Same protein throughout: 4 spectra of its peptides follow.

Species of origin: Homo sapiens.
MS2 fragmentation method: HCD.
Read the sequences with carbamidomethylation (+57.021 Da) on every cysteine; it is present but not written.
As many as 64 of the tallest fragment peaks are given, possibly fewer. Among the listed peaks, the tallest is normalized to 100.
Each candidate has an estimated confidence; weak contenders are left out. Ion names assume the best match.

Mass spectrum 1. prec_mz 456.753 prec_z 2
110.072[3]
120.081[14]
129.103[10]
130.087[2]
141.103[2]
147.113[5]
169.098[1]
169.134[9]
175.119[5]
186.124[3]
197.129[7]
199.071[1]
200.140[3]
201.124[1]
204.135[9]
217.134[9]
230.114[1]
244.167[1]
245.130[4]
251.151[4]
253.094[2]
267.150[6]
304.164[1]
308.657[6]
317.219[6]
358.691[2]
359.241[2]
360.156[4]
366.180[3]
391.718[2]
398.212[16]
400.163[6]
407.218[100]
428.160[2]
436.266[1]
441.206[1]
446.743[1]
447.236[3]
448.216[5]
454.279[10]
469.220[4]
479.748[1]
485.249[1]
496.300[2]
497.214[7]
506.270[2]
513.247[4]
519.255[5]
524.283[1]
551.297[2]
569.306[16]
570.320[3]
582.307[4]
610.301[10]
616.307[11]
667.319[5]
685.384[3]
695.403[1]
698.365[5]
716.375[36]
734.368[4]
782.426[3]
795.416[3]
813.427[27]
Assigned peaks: [(147.113, "y1"), (204.135, "y2"), (317.219, "y3"), (454.279, "y4"), (569.306, "y5"), (716.375, "y6"), (358.691, "y6^2"), (813.427, "y7"), (407.218, "y7^2"), (197.129, "b2"), (129.103, "y1-H2O"), (130.087, "y1-NH3"), (186.124, "y2-H2O"), (436.266, "y4-H2O"), (551.297, "y5-H2O"), (698.365, "y6-H2O"), (795.416, "y7-H2O"), (398.212, "y7-H2O^2"), (169.134, "a2"), (217.134, "internal-PF-CO"), (245.130, "internal-PF"), (251.151, "internal-HL"), (253.094, "internal-DH"), (360.156, "internal-PFD"), (366.180, "internal-DHL"), (400.163, "internal-FDH"), (497.214, "internal-PFDH"), (513.247, "internal-FDHL"), (610.301, "internal-PFDHL"), (667.319, "internal-PFDHLG"), (110.072, "Imm-H"), (120.081, "Imm-F")]
Interpretation: VPFDHLGK - almost certain

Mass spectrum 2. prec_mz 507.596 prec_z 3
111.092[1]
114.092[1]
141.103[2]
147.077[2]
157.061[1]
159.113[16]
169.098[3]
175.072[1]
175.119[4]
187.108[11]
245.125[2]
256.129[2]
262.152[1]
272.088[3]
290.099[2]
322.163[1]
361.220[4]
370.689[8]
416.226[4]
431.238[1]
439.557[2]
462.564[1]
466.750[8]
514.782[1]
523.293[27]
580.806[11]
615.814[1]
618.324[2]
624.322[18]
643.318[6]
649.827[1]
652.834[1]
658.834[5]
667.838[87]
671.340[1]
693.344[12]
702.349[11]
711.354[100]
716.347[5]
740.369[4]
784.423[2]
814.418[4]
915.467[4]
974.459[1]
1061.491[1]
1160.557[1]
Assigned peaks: [(175.119, "y1"), (262.152, "y2"), (361.220, "y3"), (618.324, "y5"), (416.226, "y7^2"), (466.750, "y8^2"), (523.293, "y9^2"), (580.806, "y10^2"), (624.322, "y11^2"), (667.838, "y12^2"), (711.354, "y13^2"), (187.108, "b2"), (1160.557, "b11"), (245.125, "y2-NH3"), (814.418, "y7-NH3"), (915.467, "y8-NH3"), (514.782, "y9-NH3^2"), (615.814, "y11-NH3^2"), (658.834, "y12-H2O^2"), (702.349, "y13-H2O^2"), (169.098, "b2-H2O"), (256.129, "b3-H2O"), (159.113, "a2"), (147.077, "internal-SS-CO"), (157.061, "internal-SS-H2O"), (175.072, "internal-SS"), (272.088, "internal-SSD-H2O"), (290.099, "internal-SSD")]
Interpretation: VSSSDLTGRQEVSR - almost certain

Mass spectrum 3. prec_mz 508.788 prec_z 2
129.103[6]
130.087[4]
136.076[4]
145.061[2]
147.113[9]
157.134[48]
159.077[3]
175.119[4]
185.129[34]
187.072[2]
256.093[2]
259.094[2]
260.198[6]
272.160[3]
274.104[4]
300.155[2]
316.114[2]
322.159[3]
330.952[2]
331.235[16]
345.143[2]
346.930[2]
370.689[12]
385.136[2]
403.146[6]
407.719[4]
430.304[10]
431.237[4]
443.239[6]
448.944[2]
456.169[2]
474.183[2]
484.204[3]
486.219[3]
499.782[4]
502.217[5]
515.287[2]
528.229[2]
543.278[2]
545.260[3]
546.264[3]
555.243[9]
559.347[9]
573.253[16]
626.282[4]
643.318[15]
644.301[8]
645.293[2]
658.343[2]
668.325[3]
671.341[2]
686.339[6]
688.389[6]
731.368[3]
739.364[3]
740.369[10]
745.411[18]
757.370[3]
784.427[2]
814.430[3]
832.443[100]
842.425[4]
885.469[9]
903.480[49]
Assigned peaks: [(147.113, "y1"), (260.198, "y2"), (331.235, "y3"), (430.304, "y4"), (559.347, "y5"), (688.389, "y6"), (745.411, "y7"), (832.443, "y8"), (903.480, "y9"), (185.129, "b2"), (272.160, "b3"), (686.339, "b7"), (757.370, "b8"), (129.103, "y1-H2O"), (130.087, "y1-NH3"), (814.430, "y8-H2O"), (407.719, "y8-H2O^2"), (885.469, "y9-H2O"), (443.239, "y9-H2O^2"), (668.325, "b7-H2O"), (739.364, "b8-H2O"), (157.134, "a2"), (658.343, "a7"), (499.782, "precursor-H2O^2"), (145.061, "internal-SG"), (159.077, "internal-AS"), (187.072, "internal-GE"), (256.093, "internal-SGE-H2O"), (259.094, "internal-EE"), (274.104, "internal-SGE"), (300.155, "internal-EVA"), (316.114, "internal-GEE"), (345.143, "internal-ASGE"), (403.146, "internal-SGEE")]
Interpretation: IASGEEVAIK - almost certain

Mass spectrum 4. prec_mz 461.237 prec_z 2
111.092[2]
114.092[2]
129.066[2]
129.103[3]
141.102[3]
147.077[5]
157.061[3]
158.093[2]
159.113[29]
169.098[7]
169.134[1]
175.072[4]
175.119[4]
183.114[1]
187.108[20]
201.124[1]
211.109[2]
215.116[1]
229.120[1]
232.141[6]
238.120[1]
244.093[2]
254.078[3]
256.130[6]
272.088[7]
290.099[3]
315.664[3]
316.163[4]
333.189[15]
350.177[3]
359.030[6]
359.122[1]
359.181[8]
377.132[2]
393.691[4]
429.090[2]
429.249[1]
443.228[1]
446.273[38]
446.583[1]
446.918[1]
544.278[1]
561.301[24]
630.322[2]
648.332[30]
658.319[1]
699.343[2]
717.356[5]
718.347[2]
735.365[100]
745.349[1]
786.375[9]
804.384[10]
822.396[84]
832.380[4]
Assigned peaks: [(175.119, "y1"), (232.141, "y2"), (333.189, "y3"), (446.273, "y4"), (561.301, "y5"), (648.332, "y6"), (735.365, "y7"), (822.396, "y8"), (187.108, "b2"), (158.093, "y1-NH3"), (215.116, "y2-NH3"), (316.163, "y3-NH3"), (429.249, "y4-NH3"), (544.278, "y5-NH3"), (630.322, "y6-H2O"), (315.664, "y6-H2O^2"), (717.356, "y7-H2O"), (359.181, "y7-H2O^2"), (804.384, "y8-H2O"), (169.098, "b2-H2O"), (256.130, "b3-H2O"), (159.113, "a2"), (147.077, "internal-SS-CO"), (157.061, "internal-SS-H2O"), (175.072, "internal-SS"), (201.124, "internal-DL-CO"), (229.120, "internal-DL"), (272.088, "internal-SSD-H2O"), (290.099, "internal-SSD"), (377.132, "internal-SSSD")]
Interpretation: VSSSDLTGR - almost certain

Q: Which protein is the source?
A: Casein kinase I isoform epsilon (CSNK1E, P49674).

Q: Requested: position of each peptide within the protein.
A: IASGEEVAIK (29-38), VSSSDLTGR (388-396), VSSSDLTGRQEVSR (388-401), VPFDHLGK (409-416).

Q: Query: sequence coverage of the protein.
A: Residues covered: 32; residues in the protein: 416; coverage: 8%.